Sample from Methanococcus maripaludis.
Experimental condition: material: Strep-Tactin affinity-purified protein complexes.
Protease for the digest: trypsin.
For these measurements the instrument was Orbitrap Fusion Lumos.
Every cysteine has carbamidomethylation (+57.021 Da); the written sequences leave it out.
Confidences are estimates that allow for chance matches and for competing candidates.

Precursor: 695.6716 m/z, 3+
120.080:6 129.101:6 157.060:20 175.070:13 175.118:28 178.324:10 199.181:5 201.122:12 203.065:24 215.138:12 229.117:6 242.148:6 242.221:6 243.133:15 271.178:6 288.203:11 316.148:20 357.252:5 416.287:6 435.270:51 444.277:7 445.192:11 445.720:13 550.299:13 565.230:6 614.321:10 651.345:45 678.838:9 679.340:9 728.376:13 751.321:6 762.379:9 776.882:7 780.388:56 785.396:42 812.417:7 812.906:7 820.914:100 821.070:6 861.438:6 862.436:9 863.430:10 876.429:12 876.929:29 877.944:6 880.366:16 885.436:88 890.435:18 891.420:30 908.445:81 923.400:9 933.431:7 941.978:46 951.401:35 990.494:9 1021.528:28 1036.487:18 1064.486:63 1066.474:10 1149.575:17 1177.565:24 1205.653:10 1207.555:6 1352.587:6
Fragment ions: 175.12 is y1 +R, 288.20 is y2 +L, 435.27 is y3 +F, 550.30 is y4 +D, 651.35 is y5 +T, 780.39 is y6 +E, 908.45 is y7 +Q, 1021.53 is y8 +I, 1205.65 is y10 +AL, 678.84 is y11^2 +E[+21.9819], 728.38 is y12^2 +V, 785.40 is y13^2 +N, 820.91 is y14^2 +A, 885.44 is y15^2 +E, 941.98 is y16^2 +L, 203.07 is b2 +SD, 316.15 is b3 +L, 445.19 is b4 +E, 880.37 is b8, 951.40 is b9 +A, 1064.49 is b10 +L, 1177.57 is b11 +I, 271.18 is y2-17, 762.38 is y6-18, 890.44 is y7-18, 891.42 is y7-17, 445.72 is y7-18^2, 776.88 is y13-17^2, 876.43 is y15-18^2, 876.93 is y15-17^2, 990.49 is y17-18^2, 175.07 is a2, 923.40 is a9, 1036.49 is a10, 1149.58 is a11, 201.12 is int DL-28, 215.14 is int LE-28, 229.12 is int DL, 242.15 is int IQ, 243.13 is int LE, 120.08 is imm F, 679.34 is y11^2 13C
Best candidate: SDLEANVEALIQETDFLR with a sodium ion in place of a proton (+21.982 Da) (unlocalised)
P(correct): 0.90
Precursor neutral mass: 2083.993 Da